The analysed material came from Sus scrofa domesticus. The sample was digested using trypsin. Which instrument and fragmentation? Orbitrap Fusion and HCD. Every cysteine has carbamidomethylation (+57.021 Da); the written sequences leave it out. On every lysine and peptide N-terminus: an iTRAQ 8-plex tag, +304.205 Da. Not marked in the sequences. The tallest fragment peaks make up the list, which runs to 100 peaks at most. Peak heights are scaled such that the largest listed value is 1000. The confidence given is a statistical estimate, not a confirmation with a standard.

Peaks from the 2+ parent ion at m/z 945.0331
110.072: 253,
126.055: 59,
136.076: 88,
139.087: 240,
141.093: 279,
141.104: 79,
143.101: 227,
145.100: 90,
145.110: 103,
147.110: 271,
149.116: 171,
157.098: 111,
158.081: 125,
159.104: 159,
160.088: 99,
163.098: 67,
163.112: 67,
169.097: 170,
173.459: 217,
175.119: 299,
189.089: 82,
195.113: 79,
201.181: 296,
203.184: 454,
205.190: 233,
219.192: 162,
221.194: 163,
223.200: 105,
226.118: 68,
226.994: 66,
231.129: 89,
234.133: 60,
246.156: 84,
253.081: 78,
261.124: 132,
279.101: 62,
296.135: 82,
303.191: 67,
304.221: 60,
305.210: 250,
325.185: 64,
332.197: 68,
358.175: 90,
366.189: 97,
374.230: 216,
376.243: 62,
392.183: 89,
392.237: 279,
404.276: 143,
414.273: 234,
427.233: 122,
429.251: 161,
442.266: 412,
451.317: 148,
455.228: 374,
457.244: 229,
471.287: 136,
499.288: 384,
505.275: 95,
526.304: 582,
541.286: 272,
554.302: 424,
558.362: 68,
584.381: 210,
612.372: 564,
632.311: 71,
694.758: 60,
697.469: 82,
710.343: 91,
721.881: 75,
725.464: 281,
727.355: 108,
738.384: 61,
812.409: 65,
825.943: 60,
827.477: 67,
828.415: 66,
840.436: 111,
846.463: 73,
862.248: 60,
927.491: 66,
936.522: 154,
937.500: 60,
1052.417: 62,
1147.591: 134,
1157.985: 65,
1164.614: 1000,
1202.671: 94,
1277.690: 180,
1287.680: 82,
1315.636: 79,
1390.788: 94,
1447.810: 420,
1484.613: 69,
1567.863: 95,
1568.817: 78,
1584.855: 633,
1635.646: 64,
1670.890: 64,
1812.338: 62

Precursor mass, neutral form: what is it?
1888.052 Da, the result of (m/z minus 1.00728) times 2.

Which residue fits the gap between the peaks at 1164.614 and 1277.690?
Gap of 113.076 observed, consistent with residue mass 113.084 for leucine or isoleucine (L/I).

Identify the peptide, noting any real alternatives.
{"HGLIPNLLGEGTHAR": "very high, 99%"}

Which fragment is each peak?
175.119,y1
246.156,y2
541.286,y5
727.355,y7
840.436,y8
1164.614,y11
1277.690,y12
1390.788,y13
1447.810,y14
442.266,b1
499.288,b2
612.372,b3
725.464,b4
366.189,y3-NH3
1147.591,y11-NH3
414.273,a1
584.381,a3
697.469,a4
936.522,prec-NH3²⁺
296.135,internal GTH
110.072,imm H

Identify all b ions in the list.
b1, b2, b3 and b4.